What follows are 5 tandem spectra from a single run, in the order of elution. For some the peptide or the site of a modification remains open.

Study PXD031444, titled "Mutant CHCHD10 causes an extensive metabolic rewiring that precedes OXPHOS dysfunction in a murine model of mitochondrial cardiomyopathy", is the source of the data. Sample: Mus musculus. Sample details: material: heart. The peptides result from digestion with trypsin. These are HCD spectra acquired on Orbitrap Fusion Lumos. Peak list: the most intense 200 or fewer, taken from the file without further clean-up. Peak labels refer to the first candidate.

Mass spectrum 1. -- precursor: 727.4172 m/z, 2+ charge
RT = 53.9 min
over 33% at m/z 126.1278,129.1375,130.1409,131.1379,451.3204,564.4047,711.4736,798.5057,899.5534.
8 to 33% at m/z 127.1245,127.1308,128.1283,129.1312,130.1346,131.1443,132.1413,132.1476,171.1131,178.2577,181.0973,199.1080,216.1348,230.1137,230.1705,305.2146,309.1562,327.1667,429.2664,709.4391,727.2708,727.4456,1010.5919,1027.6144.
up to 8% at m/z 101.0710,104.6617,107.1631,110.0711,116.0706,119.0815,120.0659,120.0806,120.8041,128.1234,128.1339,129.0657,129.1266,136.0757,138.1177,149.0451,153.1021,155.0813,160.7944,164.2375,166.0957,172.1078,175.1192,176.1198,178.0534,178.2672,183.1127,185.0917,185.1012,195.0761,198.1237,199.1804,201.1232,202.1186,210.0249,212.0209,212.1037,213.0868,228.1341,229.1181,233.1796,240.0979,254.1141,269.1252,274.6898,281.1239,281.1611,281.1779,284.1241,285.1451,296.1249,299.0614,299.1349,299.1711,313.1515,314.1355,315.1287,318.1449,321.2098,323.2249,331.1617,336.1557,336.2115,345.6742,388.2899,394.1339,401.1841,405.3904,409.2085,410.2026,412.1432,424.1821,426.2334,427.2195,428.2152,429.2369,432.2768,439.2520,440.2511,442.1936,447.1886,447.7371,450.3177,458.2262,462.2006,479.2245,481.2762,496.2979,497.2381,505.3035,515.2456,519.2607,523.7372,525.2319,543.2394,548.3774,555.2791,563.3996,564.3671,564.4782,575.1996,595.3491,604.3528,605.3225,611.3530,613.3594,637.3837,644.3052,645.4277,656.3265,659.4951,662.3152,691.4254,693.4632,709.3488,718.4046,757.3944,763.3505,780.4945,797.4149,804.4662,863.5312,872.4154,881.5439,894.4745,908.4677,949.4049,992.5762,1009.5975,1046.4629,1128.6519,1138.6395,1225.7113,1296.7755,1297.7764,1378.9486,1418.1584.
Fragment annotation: 451.3204 y1+ +K[+304.2071], 564.4047 y2+ +L, 711.4736 y3+ +F, 798.5057 y4+ +S, 899.5534 y5+ +T, 1027.6144 y6+ +Q, 1128.6519 y7+ +T, 1225.7113 y8+ +P, 613.3594 y8++, 229.1181 b2+ +LD, 427.2195 b4+ +PT, 555.2791 b5+ +Q, 656.3265 b6+ +T, 693.4632 y3-H2O+, 780.4945 y4-H2O+, 881.5439 y5-H2O+, 1009.5975 y6-H2O+, 1010.5919 y6-NH3+, 505.3035 y6-H2O++, 604.3528 y8-H2O++, 409.2085 b4-H2O+, 872.4154 b8-H2O+, 201.1232 a2+, 718.4046 p-H2O++, 171.1131 int(PT-CO), 181.0973 int(PT-H2O), 185.0917 int(DP-CO), 199.1080 int(PT), 202.1186 int(TQ-CO), 212.1037 int(TQ-H2O), 213.0868 int(DP), 230.1137 int(TQ), 296.1249 int(DPT-H2O), 309.1562 int(PTQ-H2O), 313.1515 int(TQT-H2O), 314.1355 int(DPT), 318.1449 int(TSF-H2O), 327.1667 int(PTQ), 331.1617 int(TQT), 336.1557 int(TSF), 428.2152 int(PTQT), 442.1936 int(DPTQ), 515.2456 int(PTQTS), 662.3152 int(PTQTSF), 101.0710 imm(Q), 120.0806 imm(F), 305.2146 tag ion, 126.1278 reporter ion, 127.1245 reporter ion, 127.1308 reporter ion, 128.1234 reporter ion, 128.1283 reporter ion, 128.1339 reporter ion, 129.1266 reporter ion, 129.1312 reporter ion, 129.1375 reporter ion, 130.1346 reporter ion, 130.1409 reporter ion, 131.1379 reporter ion, 131.1443 reporter ion, 132.1413 reporter ion, 132.1476 reporter ion
Putative IDs:
1. LDPTQTSFLK[+304.2071] (prob. 99%)
Calculated mass: 1452.8149 Da
Mass error: +3.4 ppm
Protein's organism: Mus musculus
Residues the ladder does not order: L1-D2

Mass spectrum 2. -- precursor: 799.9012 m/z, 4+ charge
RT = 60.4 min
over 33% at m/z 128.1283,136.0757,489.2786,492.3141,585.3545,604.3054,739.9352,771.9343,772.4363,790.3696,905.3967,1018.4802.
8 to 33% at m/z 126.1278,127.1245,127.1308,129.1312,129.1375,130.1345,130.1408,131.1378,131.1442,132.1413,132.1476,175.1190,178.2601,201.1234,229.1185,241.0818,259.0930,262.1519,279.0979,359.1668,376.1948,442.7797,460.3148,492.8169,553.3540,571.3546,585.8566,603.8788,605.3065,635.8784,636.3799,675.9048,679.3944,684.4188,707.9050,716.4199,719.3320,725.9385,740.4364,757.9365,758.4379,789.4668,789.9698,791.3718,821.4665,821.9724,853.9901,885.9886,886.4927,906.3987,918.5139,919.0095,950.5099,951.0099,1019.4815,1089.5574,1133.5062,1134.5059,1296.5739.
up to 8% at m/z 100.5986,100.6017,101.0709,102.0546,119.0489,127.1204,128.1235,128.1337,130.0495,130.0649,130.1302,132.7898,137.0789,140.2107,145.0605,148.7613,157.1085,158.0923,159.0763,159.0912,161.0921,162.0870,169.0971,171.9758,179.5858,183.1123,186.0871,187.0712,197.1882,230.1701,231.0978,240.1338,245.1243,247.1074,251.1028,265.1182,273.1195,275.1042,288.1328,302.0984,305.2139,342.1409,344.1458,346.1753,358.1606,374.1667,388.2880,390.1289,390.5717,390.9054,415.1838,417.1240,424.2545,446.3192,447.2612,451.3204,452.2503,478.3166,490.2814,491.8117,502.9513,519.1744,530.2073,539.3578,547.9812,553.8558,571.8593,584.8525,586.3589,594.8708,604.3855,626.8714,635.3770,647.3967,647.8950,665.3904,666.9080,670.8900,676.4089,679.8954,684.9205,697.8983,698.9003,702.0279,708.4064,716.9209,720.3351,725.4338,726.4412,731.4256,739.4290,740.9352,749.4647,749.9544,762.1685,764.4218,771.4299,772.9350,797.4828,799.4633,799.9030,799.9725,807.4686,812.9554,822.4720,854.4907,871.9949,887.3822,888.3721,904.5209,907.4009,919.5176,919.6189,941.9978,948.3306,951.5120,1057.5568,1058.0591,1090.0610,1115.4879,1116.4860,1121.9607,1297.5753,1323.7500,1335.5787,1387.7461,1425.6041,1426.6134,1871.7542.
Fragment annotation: 175.1190 y1+ +R, 262.1519 y2+ +S, 376.1948 y3+ +N, 489.2786 y4+ +I, 604.3054 y5+ +D, 719.3320 y6+ +D, 790.3696 y7+ +A, 905.3967 y8+ +D, 1018.4802 y9+ +L, 1133.5062 y10+ +D, 1296.5739 y11+ +Y, 1425.6041 y12+ +E, 452.2503 b1+ +[+304.2071]-M[+15.9949], 442.7797 b2++ +K[+304.2071], 492.3141 b3++ +V, 585.3545 b4++ +W, 635.8784 b5++ +T, 679.3944 b6++ +S, 707.9050 b7++ +G, 771.9343 b8++ +Q, 821.4665 b9++ +V, 885.9886 b10++ +E, 950.5099 b11++ +E, 1089.5574 b13++ +YD, 157.1085 y1-H2O+, 158.0923 y1-NH3+, 245.1243 y2-NH3+, 359.1668 y3-NH3+, 887.3822 y8-H2O+, 888.3721 y8-NH3+, 1115.4879 y10-H2O+, 1116.4860 y10-NH3+, 919.6189 b3-CH4SO+, 626.8714 b5-H2O++, 698.9003 b7-H2O++, 812.9554 b9-NH3++, 941.9978 b11-NH3++, 424.2545 a1+, 145.0605 int(SG), 159.0763 int(DA-CO), 186.0871 int(GQ), 187.0712 int(DA), 201.1234 int(VE-CO), 229.1185 int(VE), 231.0978 int(EE-CO), 241.0818 int(EE-H2O), 251.1028 int(YD-CO), 259.0930 int(EE), 273.1195 int(SGQ), 279.0979 int(YD), 288.1328 int(WT), 302.0984 int(DAD), 344.1458 int(DLD), 358.1606 int(VEE), 374.1667 int(TSGQ), 415.1838 int(DLDA), 417.1240 int(DADD), 101.0709 imm(Q), 102.0546 imm(E), 136.0757 imm(Y), 159.0912 imm(W), 305.2139 tag ion, 126.1278 reporter ion, 127.1204 reporter ion, 127.1245 reporter ion, 127.1308 reporter ion, 128.1235 reporter ion, 128.1283 reporter ion, 128.1337 reporter ion, 129.1312 reporter ion, 129.1375 reporter ion, 130.1302 reporter ion, 130.1345 reporter ion, 130.1408 reporter ion, 131.1378 reporter ion, 131.1442 reporter ion, 132.1413 reporter ion, 132.1476 reporter ion, 137.0789 imm(Y) iso1, 490.2814 y4+ iso1, 492.8169 b3++ iso1, 585.8566 b4++ iso1, 586.3589 b4++ iso2, 605.3065 y5+ iso1, 636.3799 b5++ iso1, 679.8954 b6++ iso1, 708.4064 b7++ iso1, 720.3351 y6+ iso1, 772.4363 b8++ iso1, 772.9350 b8++ iso2, 791.3718 y7+ iso1, 821.9724 b9++ iso1, 822.4720 b9++ iso2, 886.4927 b10++ iso1, 906.3987 y8+ iso1, 907.4009 y8+ iso2, 951.0099 b11++ iso1, 951.5120 b11++ iso2, 1019.4815 y9+ iso1, 1090.0610 b13++ iso1, 1134.5059 y10+ iso1, 1297.5753 y11+ iso1, 1426.6134 y12+ iso1
Putative IDs:
1. [+304.2071]-M[+15.9949]K[+304.2071]VWTSGQVEEYDLDADDINSR as its M+1 isotope (prob. 99%)
Calculated mass: 3194.5687 Da
Protein's organism: Mus musculus
Residues the ladder does not order: none

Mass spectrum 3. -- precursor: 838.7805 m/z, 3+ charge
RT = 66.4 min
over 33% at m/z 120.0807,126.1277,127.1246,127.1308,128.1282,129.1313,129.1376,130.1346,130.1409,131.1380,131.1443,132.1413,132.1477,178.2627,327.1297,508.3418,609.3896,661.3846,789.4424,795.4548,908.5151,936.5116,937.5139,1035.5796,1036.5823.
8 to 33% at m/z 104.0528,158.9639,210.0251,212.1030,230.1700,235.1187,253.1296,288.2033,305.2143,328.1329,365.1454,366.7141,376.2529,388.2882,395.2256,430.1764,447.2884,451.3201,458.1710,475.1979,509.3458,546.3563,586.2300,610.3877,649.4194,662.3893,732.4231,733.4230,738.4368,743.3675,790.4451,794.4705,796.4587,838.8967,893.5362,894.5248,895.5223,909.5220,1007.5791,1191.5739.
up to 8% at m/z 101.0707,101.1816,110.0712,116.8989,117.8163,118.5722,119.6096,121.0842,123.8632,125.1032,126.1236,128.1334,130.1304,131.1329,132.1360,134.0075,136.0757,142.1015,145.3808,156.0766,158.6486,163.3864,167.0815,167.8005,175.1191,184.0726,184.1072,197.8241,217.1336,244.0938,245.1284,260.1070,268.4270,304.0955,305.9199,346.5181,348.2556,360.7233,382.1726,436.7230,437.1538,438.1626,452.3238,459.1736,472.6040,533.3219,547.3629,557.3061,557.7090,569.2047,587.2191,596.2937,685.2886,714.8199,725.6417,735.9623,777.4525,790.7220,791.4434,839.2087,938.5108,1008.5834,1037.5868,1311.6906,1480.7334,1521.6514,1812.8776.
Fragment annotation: 451.3201 y1+ +K[+304.2071], 508.3418 y2+ +G, 609.3896 y3+ +T, 738.4368 y4+ +Q[+0.9840], 795.4548 y5+ +G, 894.5248 y6+ +V, 376.2529 b1+ +[+304.2071]-A, 447.2884 b2+ +A, 546.3563 b3+ +V, 661.3846 b4+ +D, 732.4231 b5+ +A, 789.4424 b6+ +G, 936.5116 b7+ +F, 1035.5796 b8+ +V, 348.2556 a1+, 908.5151 a7+, 1007.5791 a8+, 184.1072 int(PN-CO), 212.1030 int(PN), 244.0938 int(DAG), 260.1070 int(MQ), 327.1297 int(PND), 458.1710 int(PNDM), 586.2300 int(PNDMQ), 101.0707 imm(Q), 104.0528 imm(M), 120.0807 imm(F), 305.2143 tag ion, 126.1236 reporter ion, 126.1277 reporter ion, 127.1246 reporter ion, 127.1308 reporter ion, 128.1282 reporter ion, 128.1334 reporter ion, 129.1313 reporter ion, 129.1376 reporter ion, 130.1304 reporter ion, 130.1346 reporter ion, 130.1409 reporter ion, 131.1329 reporter ion, 131.1380 reporter ion, 131.1443 reporter ion, 132.1360 reporter ion, 132.1413 reporter ion, 132.1477 reporter ion, 121.0842 imm(F) iso1, 328.1329 int(PND) iso1, 452.3238 y1+ iso1, 459.1736 int(PNDM) iso1, 509.3458 y2+ iso1, 547.3629 b3+ iso1, 610.3877 y3+ iso1, 662.3893 b4+ iso1, 733.4230 b5+ iso1, 790.4451 b6+ iso1, 791.4434 b6+ iso2, 796.4587 y5+ iso1, 895.5223 y6+ iso1, 909.5220 a7+ iso1, 937.5139 b7+ iso1, 938.5108 b7+ iso2, 1008.5834 a8+ iso1, 1036.5823 b8+ iso1, 1037.5868 b8+ iso2
Putative IDs:
1. [+304.2071]-AAVDAGFVPNDMQVGQ[+0.9840]TGK[+304.2071] (prob. 95%)
Calculated mass: 2513.3081 Da
Mass error: +4.6 ppm
Protein's organism: Mus musculus
Residues the ladder does not order: P9-Q13

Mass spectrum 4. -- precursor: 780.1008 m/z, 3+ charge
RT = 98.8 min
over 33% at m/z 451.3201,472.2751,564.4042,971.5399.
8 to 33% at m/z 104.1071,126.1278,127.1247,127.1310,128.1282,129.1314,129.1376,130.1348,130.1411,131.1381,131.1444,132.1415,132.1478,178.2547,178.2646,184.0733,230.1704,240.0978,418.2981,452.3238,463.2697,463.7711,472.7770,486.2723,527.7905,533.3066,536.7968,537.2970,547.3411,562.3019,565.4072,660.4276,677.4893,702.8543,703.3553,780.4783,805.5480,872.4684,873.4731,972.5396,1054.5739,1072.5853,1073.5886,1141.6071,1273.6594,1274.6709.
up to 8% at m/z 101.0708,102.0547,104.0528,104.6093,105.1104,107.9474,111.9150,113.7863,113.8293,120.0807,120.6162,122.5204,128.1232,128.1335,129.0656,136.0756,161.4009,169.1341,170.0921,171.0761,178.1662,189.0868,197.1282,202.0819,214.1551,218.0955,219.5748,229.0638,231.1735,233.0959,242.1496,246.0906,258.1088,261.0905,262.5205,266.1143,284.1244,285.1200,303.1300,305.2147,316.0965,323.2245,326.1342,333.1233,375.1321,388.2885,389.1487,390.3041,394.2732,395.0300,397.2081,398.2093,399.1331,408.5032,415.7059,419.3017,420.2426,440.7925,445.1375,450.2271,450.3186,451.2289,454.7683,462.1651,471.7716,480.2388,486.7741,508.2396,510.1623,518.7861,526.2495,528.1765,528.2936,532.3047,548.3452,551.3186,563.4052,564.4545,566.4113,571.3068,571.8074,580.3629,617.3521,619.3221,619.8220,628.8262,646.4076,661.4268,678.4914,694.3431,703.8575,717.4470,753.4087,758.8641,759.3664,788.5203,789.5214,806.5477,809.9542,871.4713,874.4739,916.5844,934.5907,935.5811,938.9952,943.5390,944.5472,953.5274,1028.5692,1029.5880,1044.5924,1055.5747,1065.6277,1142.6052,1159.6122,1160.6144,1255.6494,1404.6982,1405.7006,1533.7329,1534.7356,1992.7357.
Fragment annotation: 451.3201 y1+ +K[+304.2071], 564.4042 y2+ +I, 677.4893 y3+ +I, 805.5480 y4+ +Q, 934.5907 y5+ +E, 1065.6277 y6+ +M, 418.2981 b1+ +[+304.2071]-L, 547.3411 b2+ +E, 660.4276 b3+ +L, 872.4684 b5+ +D[-18.0106]D, 971.5399 b6+ +V, 1072.5853 b7+ +T, 1159.6122 b8+ +S, 1273.6594 b9+ +N, 1404.6982 b10+ +M, 1533.7329 b11+ +E, 788.5203 y4-NH3+, 916.5844 y5-H2O+, 953.5274 b6-H2O+, 1054.5739 b7-H2O+, 1141.6071 b8-H2O+, 1255.6494 b9-H2O+, 390.3041 a1+, 943.5390 a6+, 1044.5924 a7+, 171.0761 int(TS-H2O), 184.0733 int(SN-H2O), 189.0868 int(TS), 202.0819 int(SN), 214.1551 int(QI-CO), 218.0955 int(NM-CO), 233.0959 int(ME-CO), 240.0978 int(EQ-H2O), 242.1496 int(QI), 246.0906 int(NM), 258.1088 int(EQ), 261.0905 int(ME), 285.1200 int(TSN-H2O), 303.1300 int(TSN), 326.1342 int(LD[-18.0106]D), 333.1233 int(SNM), 375.1321 int(NME), 389.1487 int(MEQ), 462.1651 int(SNME), 101.0708 imm(Q), 102.0547 imm(E), 104.0528 imm(M), 305.2147 tag ion, 126.1278 reporter ion, 127.1247 reporter ion, 127.1310 reporter ion, 128.1232 reporter ion, 128.1282 reporter ion, 128.1335 reporter ion, 129.1314 reporter ion, 129.1376 reporter ion, 130.1348 reporter ion, 130.1411 reporter ion, 131.1381 reporter ion, 131.1444 reporter ion, 132.1415 reporter ion, 132.1478 reporter ion, 419.3017 b1+ iso1, 452.3238 y1+ iso1, 548.3452 b2+ iso1, 565.4072 y2+ iso1, 566.4113 y2+ iso2, 661.4268 b3+ iso1, 678.4914 y3+ iso1, 789.5214 y4-NH3+ iso1, 806.5477 y4+ iso1, 873.4731 b5+ iso1, 874.4739 b5+ iso2, 944.5472 a6+ iso1, 972.5396 b6+ iso1, 1055.5747 b7-H2O+ iso1, 1073.5886 b7+ iso1, 1142.6052 b8-H2O+ iso1, 1160.6144 b8+ iso1, 1274.6709 b9+ iso1, 1405.7006 b10+ iso1, 1534.7356 b11+ iso1
Putative IDs:
1. [+304.2071]-LELD[-18.0106]DVTSNMEQIIK[+304.2071] (prob. 45%)
2. [+304.2071]-LELDD[-18.0106]VTSNMEQIIK[+304.2071] (prob. 45%)
The doubt is over which residue is modified.

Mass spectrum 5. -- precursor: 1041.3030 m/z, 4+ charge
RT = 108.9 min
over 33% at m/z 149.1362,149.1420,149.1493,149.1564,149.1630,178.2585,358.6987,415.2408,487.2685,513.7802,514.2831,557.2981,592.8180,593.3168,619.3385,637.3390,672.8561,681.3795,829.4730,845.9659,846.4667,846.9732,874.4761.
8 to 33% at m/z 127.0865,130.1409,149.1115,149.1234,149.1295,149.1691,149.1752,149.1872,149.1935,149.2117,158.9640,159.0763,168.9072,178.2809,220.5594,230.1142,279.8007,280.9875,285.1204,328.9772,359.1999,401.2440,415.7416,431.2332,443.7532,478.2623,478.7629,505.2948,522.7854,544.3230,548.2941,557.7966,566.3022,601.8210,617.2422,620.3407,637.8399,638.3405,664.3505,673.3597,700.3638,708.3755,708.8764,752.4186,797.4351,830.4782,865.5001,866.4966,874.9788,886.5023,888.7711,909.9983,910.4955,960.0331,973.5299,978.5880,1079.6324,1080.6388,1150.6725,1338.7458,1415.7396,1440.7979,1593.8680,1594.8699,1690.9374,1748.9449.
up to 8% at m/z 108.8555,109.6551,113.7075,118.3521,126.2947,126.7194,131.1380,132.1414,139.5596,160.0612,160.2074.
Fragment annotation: 431.2332 y3+ +QQR, 544.3230 y4+ +L, 681.3795 y5+ +H, 752.4186 y6+ +A, 865.5001 y7+ +L, 978.5880 y8+ +L, 1079.6324 y9+ +T, 1150.6725 y10+ +A, 1338.7458 y12+ +ST, 1593.8680 y15+ +PGT, 797.4351 y15++, 1690.9374 y16+ +P, 845.9659 y16++, 874.4761 y17++ +G, 909.9983 y18++ +A, 505.2948 b2+ +[+304.2071]-AE, 619.3385 b3+ +N, 829.4730 b5+ +PL, 886.5023 b6+ +G, 973.5299 b7+ +S, 1415.7396 b13+, 664.3505 y5-NH3+, 230.1142 int(ASA), 130.1409 reporter ion, 131.1380 reporter ion, 132.1414 reporter ion, 620.3407 b3+ iso1, 830.4782 b5+ iso1, 846.4667 y16++ iso1, 846.9732 y16++ iso2, 866.4966 y7+ iso1, 874.9788 y17++ iso1, 910.4955 y18++ iso1, 1080.6388 y9+ iso1, 1594.8699 y15+ iso1
Putative IDs:
1. [+304.2071]-AENPLGSASAAAALVVDSDAEVAGPPGTSTATLLAHLQQR as its M+1 isotope (prob. 90%)
Calculated mass: 4160.1674 Da
Protein's organism: Mus musculus
Residues the ladder does not order: A1-E2, P4-L5, A8-A13, L14-V22, P26-T28, S29-T30, Q38-R40